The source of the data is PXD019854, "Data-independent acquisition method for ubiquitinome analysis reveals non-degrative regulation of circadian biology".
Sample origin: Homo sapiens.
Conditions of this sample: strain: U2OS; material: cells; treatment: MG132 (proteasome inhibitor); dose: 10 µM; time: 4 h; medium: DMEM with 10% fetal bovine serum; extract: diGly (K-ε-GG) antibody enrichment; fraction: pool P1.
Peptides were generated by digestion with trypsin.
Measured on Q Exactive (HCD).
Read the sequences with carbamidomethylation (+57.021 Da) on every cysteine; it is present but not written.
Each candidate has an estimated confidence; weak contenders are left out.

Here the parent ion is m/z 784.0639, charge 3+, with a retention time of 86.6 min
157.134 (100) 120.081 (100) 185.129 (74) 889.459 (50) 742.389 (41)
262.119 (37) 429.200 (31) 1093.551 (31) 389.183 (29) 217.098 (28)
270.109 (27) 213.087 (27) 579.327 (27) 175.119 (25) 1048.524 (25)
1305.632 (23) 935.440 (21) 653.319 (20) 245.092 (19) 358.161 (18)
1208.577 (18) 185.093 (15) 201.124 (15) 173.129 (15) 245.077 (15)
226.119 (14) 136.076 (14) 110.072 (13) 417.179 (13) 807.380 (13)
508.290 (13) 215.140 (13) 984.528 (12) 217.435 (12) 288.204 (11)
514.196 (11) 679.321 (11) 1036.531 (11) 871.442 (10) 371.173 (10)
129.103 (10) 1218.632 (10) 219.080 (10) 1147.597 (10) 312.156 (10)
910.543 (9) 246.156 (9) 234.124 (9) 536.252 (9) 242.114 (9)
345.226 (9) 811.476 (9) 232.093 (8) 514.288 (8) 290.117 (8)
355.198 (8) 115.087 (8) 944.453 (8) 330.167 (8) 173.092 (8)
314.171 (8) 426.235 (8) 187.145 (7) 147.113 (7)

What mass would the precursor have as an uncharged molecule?
2349.170 Da, the result of (m/z minus 1.00728) times 3.

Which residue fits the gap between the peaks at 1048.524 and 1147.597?
Difference 99.073, in line with valine (V) (residue mass 99.068).

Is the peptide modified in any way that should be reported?
Yes, specifically oxidation on M11, a diglycine remnant of ubiquitin on K17 and oxidation on M18.

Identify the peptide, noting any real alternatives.
ALEDITASIAM[+15.9949]AVIQQK[+114.0429]M[+15.9949]DR
Est. probability: 0.99

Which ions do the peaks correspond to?
157.13 -> a(2) | 185.13 -> b(2) | 429.20 -> b(4) | 389.18 -> AM[+15.9949]AV internal | 175.12 -> y(1) | 1048.52 -> y(7) | 935.44 -> y(6) | 358.16 -> LED internal | 807.38 -> y(5) | 984.53 -> y(7)-CH4SO | 679.32 -> y(4) | 871.44 -> y(6)-CH4SO | 1218.63 -> y(9) | 1147.60 -> y(8) | 312.16 -> DIT-H2O internal | 290.12 -> AM[+15.9949]A internal | 330.17 -> DIT internal | 314.17 -> b(3)
Probable second peptide in the scan: FNPDGFFYAYVAR/2 at m/z 783.87, with 246.16 -> y(2) | 262.12 -> b(2) | 345.23 -> y(3) | 508.29 -> y(4) | 579.33 -> y(5) | 742.39 -> y(6) | 889.46 -> y(7) | 1036.53 -> y(8) | 1093.55 -> y(9) | 1208.58 -> y(10) | 1305.63 -> y(11)